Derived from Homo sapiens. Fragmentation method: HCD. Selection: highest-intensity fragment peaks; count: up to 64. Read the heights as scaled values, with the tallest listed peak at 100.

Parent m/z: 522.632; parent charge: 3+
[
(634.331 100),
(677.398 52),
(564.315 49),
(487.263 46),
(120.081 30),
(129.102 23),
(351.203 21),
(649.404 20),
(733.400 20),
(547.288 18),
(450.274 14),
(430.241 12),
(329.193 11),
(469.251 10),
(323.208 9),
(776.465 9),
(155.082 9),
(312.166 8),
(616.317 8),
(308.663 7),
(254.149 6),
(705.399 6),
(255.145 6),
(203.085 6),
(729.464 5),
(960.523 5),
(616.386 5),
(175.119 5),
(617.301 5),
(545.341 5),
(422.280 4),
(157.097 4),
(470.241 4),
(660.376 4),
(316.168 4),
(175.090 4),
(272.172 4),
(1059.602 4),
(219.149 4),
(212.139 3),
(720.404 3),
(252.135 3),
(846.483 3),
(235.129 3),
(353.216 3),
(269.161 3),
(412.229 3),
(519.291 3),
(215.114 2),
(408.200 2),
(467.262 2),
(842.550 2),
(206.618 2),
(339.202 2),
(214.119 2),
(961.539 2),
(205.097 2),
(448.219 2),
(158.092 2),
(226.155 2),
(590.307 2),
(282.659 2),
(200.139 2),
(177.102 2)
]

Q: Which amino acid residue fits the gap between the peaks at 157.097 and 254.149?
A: Here the gap is 97.052, a match for proline (P) with its residue mass of 97.053.

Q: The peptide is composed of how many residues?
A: Number of residues: 16.

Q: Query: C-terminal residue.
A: Arginine, R.

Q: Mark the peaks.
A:
m/z 175.119: y(1)
m/z 272.172: y(2)
m/z 329.193: y(3)
m/z 430.241: y(4)
m/z 487.263: y(5)
m/z 634.331: y(6)
m/z 733.400: y(7)
m/z 846.483: y(8)
m/z 960.523: y(9)
m/z 1059.602: y(10)
m/z 705.399: y(14)²⁺
m/z 157.097: b(2)
m/z 254.149: b(3)
m/z 351.203: b(4)
m/z 720.404: b(8)
m/z 158.092: y(1)-NH3
m/z 255.145: y(2)-NH3
m/z 312.166: y(3)-NH3
m/z 412.229: y(4)-H2O
m/z 206.618: y(4)-H2O²⁺
m/z 469.251: y(5)-H2O
m/z 235.129: y(5)-H2O²⁺
m/z 616.317: y(6)-H2O
m/z 617.301: y(6)-NH3
m/z 308.663: y(6)-H2O²⁺
m/z 129.102: a(2)
m/z 226.155: a(3)
m/z 323.208: a(4)
m/z 155.082: internal PG
m/z 177.102: internal FG-CO
m/z 205.097: internal FG
m/z 214.119: internal VN
m/z 252.135: internal PPG
m/z 353.216: internal PGVV
m/z 450.274: internal PPGVV
m/z 467.262: internal PGVVN
m/z 564.315: internal PPGVVN
m/z 120.081: imm F

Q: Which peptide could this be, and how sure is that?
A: {"GVPPGVVNIVFGTGPR": "firm, 98%"}

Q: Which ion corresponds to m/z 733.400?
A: The peak at m/z 733.400 is assigned to y(7), which represents the last 7 residues (VFGTGPR), charge 1+.

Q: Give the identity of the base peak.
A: The m/z 634.331 peak is y(6), meaning the last 6 residues (FGTGPR), charge 1+.

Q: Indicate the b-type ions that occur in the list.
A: b2, b3, b4 and b8.